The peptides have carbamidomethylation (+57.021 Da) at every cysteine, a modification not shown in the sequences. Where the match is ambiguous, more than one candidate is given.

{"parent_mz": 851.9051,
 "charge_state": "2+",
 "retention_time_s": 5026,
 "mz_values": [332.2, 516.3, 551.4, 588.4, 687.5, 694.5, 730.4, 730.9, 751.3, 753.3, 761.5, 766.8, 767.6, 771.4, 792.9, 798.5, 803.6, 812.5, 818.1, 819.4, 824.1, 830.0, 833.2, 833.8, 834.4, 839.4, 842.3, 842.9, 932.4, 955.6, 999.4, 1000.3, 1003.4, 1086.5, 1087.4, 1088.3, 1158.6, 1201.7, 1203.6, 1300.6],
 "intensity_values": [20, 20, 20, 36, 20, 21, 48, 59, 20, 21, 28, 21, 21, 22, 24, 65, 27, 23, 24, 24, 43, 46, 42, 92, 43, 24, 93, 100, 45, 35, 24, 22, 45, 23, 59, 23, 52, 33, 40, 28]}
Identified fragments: 803.6 = y7 | 932.4 = y8 | 1003.4 = y9 | 1203.6 = y11 | 766.8 = y14(2+) | 771.4 = b8 | 1158.6 = b11 | 753.3 = b8-H2O | 842.9 = parent-H2O(2+)
Candidate: AVAEESLAEEEADALR
Certainty: highly likely
Modifications: none
Chemical formula: C70H115N19O30
Precursor mass error: -5.9 ppm
Bond coverage: 6 of 15
Protein match: Acetyl-CoA carboxylase (AB1Y20_014521, A0AB34IBJ9)
Species: Prymnesium parvum
Precursor neutral mass: 1701.796 Da
Residues the ladder does not order: A1-V2, A3-E5, S6-L7, A12-R16

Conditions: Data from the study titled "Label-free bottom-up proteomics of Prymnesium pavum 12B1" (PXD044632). Derived from Prymnesium parvum. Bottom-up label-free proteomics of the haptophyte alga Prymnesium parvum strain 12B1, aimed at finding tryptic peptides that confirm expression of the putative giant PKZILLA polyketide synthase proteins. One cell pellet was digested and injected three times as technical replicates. The sample: strain: 12B1; material: lyophilized cell pellet; extract: tryptic peptides (urea/SDS lysate). The protein sample was treated with trypsin for digestion. Acquired on Orbitrap Fusion with CID. Fragments were measured at unit resolution, so match them within 0.5 m/z.